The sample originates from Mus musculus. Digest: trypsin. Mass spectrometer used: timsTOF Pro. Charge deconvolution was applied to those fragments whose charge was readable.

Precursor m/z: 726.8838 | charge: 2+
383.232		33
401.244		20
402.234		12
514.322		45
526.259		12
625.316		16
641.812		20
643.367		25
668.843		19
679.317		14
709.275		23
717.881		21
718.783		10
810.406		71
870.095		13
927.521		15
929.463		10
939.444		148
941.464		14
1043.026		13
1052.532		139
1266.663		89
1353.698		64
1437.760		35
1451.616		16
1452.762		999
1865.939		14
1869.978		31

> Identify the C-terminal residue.
K, that is, lysine.

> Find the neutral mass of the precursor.
With 1.00728 as the proton mass, (m/z − 1.00728) × 2 = 1451.753 Da.

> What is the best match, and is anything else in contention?
VSK(hib)LEGQVESYK, 90%

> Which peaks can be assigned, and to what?
b3-H2O+ (383.232), b3+ (401.244), b4+ (514.322), y4+ (526.259), y5+ (625.316), b5+ (643.367), y11-NH3++ (668.843), precursor-H2O++ (717.881), y7+ (810.406), b8+ (927.521), y8+ (939.444), y9+ (1052.532), y10+ (1266.663), y11+ (1353.698), precursor+ (1452.762)

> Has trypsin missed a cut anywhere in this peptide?
No, none.

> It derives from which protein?
Protein Hook homolog 3 (Hook3, Q8BUK6), residues 313 to 324.

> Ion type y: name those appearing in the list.
y4, y5, y7, y8, y9, y10 and y11.